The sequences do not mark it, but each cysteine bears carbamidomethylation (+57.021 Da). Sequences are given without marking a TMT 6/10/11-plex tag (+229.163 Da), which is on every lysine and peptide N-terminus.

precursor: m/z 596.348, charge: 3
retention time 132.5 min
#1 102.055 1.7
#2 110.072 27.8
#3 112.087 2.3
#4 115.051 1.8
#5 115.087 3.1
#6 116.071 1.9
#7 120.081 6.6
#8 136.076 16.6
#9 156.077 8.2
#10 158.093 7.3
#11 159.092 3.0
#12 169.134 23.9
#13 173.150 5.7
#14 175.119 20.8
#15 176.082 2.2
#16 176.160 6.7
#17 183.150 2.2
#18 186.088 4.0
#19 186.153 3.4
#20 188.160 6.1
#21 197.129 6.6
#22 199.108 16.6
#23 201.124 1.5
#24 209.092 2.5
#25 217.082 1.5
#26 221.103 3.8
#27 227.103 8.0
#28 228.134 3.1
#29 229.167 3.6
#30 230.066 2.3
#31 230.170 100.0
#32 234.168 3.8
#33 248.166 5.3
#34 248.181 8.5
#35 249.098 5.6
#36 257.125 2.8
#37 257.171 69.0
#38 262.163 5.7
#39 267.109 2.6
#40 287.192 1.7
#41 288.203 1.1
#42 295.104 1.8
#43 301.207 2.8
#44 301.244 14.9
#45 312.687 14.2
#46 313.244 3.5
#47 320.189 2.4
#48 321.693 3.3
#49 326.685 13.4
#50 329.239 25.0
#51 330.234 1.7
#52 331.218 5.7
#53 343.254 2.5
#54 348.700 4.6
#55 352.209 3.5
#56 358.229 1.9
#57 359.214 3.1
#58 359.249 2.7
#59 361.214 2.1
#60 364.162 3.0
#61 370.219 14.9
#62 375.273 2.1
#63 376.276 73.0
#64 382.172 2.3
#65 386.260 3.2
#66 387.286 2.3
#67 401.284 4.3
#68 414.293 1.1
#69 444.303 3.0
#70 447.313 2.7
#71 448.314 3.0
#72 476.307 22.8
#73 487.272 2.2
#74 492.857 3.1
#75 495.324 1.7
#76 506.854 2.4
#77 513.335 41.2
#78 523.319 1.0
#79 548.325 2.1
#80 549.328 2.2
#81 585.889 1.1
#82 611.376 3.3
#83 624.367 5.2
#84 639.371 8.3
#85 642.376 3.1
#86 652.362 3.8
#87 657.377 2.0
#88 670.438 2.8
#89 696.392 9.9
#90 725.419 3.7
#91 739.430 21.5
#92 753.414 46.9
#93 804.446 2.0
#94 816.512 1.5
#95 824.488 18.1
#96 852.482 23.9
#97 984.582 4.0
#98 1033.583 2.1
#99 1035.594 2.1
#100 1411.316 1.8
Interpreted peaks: 102.055 (immonium E), 110.072 (immonium H), 115.051 (internal-GG), 120.081 (immonium F), 136.076 (immonium Y), 169.134 (internal-VP-CO), 197.129 (internal-VP), 199.108 (internal-PE-CO), 209.092 (internal-PE-H2O), 227.103 (internal-PE), 230.170 (whole tag), 249.098 (internal-EH-H2O), 257.171 (y2²⁺), 267.109 (internal-EH), 301.244 (a1), 312.687 (y3-H2O²⁺), 321.693 (y3²⁺), 329.239 (b1), 359.249 (y1-NH3), 361.214 (y4-H2O²⁺), 364.162 (internal-PEH), 370.219 (y4²⁺), 376.276 (y1), 448.314 (a2), 476.307 (b2), 495.324 (y2-H2O), 513.335 (y2), 611.376 (a3), 624.367 (y3-H2O), 639.371 (b3), 642.376 (y3), 696.392 (b4), 725.419 (a5), 739.430 (y4), 753.414 (b5), 824.488 (a6), 852.482 (b6)
Rank 1: VFYGGVPVPEHK (99%)
Modifications: only the fixed ones | Formula: C80[13C]8H133N17[15N]2O20 | Matched intensity: 74% | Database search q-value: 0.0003

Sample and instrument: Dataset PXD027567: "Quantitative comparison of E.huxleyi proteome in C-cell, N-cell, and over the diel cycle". The sample was obtained from Emiliania huxleyi. The protease used was trypsin. Fragmentation was carried out by HCD, with Q Exactive HF as the instrument.